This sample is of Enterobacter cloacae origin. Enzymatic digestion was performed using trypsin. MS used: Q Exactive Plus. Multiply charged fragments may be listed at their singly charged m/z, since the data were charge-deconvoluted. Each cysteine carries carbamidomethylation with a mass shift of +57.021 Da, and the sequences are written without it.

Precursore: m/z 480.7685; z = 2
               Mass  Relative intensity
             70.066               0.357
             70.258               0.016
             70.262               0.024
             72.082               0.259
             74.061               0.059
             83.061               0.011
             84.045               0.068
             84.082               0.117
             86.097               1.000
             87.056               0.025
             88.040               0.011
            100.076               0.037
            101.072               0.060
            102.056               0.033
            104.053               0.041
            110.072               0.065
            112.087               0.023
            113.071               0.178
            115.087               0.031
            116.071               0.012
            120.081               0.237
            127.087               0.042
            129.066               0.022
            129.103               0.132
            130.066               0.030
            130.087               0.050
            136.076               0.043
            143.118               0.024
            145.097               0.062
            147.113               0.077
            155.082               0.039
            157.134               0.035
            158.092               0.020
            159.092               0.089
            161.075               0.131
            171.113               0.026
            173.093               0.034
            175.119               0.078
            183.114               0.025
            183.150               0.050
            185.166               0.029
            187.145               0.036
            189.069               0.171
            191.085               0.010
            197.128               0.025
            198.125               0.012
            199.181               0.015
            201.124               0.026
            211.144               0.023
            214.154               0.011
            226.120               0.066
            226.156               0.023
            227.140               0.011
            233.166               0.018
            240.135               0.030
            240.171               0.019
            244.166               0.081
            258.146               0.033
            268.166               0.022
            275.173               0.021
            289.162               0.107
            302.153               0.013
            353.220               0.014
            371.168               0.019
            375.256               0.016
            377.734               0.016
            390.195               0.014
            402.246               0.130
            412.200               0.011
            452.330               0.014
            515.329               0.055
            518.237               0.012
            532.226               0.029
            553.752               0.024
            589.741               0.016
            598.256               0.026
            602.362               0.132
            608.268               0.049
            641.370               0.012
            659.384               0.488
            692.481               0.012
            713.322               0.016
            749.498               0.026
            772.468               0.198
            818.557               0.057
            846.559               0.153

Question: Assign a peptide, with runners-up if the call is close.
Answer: GMLGSLLGGR (99%)

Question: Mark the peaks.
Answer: 175.119 (y1) | 289.162 (y3) | 402.246 (y4) | 515.329 (y5) | 602.362 (y6) | 659.384 (y7) | 772.468 (y8) | 189.069 (b2) | 302.153 (b3) | 158.092 (y1-NH3) | 641.370 (y7-H2O) | 377.734 (y8-H2O²⁺) | 161.075 (a2) | 143.118 (internal LG-CO) | 171.113 (internal LG) | 183.114 (internal SL-H2O) | 201.124 (internal SL) | 240.135 (internal LGS-H2O) | 258.146 (internal LGS) | 86.097 (imm. L/I) | 104.053 (imm. M) | 112.087 (imm. R-NH3)

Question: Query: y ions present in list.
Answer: y1, y3, y4, y5, y6, y7 and y8.

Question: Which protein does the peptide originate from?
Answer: Helicase HerA-like C-terminal domain-containing protein (DM877_10460, A0A4Q2E9U6), residues 489 to 498 (shared; other genes: 9).

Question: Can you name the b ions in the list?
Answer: b2 and b3.